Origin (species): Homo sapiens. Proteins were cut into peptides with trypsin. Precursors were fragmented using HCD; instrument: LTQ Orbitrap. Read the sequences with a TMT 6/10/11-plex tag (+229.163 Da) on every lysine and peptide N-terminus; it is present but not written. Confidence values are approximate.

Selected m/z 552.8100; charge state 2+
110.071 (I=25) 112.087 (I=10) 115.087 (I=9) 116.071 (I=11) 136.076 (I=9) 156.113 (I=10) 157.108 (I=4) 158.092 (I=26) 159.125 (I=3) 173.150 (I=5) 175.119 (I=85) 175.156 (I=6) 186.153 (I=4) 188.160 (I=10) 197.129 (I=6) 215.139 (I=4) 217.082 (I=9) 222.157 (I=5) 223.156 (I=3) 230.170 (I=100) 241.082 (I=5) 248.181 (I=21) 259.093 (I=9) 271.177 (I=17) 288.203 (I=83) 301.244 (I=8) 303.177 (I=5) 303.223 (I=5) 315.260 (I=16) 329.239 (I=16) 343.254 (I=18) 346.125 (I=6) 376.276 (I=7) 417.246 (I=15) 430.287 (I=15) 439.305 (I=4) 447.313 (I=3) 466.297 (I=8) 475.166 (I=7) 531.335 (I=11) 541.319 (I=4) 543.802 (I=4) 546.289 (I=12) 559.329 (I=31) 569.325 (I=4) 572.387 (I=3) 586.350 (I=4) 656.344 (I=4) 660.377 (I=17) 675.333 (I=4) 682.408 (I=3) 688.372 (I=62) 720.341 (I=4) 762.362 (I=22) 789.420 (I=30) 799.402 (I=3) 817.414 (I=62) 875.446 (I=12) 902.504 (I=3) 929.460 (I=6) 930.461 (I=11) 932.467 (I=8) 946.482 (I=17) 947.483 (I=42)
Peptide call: LSEEEIR
Confidence in the match: 99%
Mods: only the fixed ones; Formula: C44[13C]4H82N11[15N]O17; Calculated monoisotopic mass: 1103.6025 Da; Precursor error: +2.6 ppm; Matched intensity: 69%; Cleavages seen: 6 of 6; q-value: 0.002; Source protein: RNA-binding protein 41 (RBM41, Q96IZ5); Position in protein: 288-294; Species: Homo sapiens; Observed mass: 1103.605 Da; Stretches of unproven order: none
Explained peaks: {"112.087": "R-NH3 immonium", "157.108": "y1-H2O", "158.092": "y1-NH3", "175.119": "y1", "217.082": "int SE", "230.170": "whole tag", "241.082": "int EE-H2O", "259.093": "int EE", "271.177": "y2-NH3", "288.203": "y2", "315.260": "a1", "343.254": "b1", "346.125": "int SEE", "417.246": "y3", "430.287": "b2", "475.166": "int SEEE", "531.335": "a3", "541.319": "b3-H2O", "543.802": "p-H2O++", "546.289": "y4", "559.329": "b3", "660.377": "a4", "675.333": "y5", "688.372": "b4", "762.362": "y6", "789.420": "a5", "799.402": "b5-H2O", "817.414": "b5"}